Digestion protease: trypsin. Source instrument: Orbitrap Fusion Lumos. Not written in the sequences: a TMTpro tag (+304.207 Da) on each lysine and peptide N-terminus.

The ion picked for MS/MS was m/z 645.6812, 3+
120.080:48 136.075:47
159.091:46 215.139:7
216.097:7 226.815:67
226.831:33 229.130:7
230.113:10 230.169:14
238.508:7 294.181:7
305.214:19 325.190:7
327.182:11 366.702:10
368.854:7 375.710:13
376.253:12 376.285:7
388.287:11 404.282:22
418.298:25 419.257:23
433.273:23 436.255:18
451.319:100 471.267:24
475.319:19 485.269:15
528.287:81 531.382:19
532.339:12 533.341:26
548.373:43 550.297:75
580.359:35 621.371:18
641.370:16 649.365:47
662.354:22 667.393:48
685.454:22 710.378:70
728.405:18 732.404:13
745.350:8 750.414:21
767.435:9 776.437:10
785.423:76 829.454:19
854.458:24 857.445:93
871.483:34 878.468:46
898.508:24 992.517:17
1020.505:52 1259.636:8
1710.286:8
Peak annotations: y1 +K (451.319), y2 +E (580.359), y3 +S (667.393), y5 +GF (871.483), b1 +N (419.257), b2 +M (550.297), b3 +V (649.365), b4 +T (750.414), b5 +Q (878.468), y5-17 (854.458), b4-18 (732.404), a3 (621.371), imm(F) (120.080), imm(W) (159.091), whole tag (305.214)
First choice: NMVTQWGFSEK [0.99]
PTMs: only the fixed ones; Formula: C75[13C]14H137N17[15N]4O24S; Monoisotopic mass: 1934.0217 Da; Precursor error: +0.0 ppm; Intensity explained: 36%